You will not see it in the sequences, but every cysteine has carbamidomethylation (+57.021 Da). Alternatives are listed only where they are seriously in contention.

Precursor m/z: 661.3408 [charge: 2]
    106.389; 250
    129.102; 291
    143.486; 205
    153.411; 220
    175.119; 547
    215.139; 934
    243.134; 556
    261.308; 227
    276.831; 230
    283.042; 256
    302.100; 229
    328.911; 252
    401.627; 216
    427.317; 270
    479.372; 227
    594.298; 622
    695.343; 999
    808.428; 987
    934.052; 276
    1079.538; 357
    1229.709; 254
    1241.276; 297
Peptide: LEGDVLTGTFNR
Conf.: 0.90
Calculated mass: 1320.6674 Da | Precursor mass error: -0.3 ppm | Intensity explained: 60% | Source protein: Cellular retinoic acid-binding protein 1 (FABP2, A0A671WDA2) | Protein positions: 85-96
Ions assigned:
    106.389; 250 (n/a)
    129.102; 291 (n/a)
    143.486; 205 (n/a)
    153.411; 220 (n/a)
    175.119; 547 (y1)
    215.139; 934 (a2)
    243.134; 556 (b2)
    261.308; 227 (n/a)
    276.831; 230 (n/a)
    283.042; 256 (n/a)
    302.100; 229 (internal EGD)
    328.911; 252 (n/a)
    401.627; 216 (n/a)
    427.317; 270 (n/a)
    479.372; 227 (n/a)
    594.298; 622 (y5)
    695.343; 999 (y6)
    808.428; 987 (y7)
    934.052; 276 (n/a)
    1079.538; 357 (y10)
    1229.709; 254 (n/a)
    1241.276; 297 (n/a)

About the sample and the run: Sample organism: Sparus aurata. Digestion protease: trypsin. Instrument used: Q Exactive.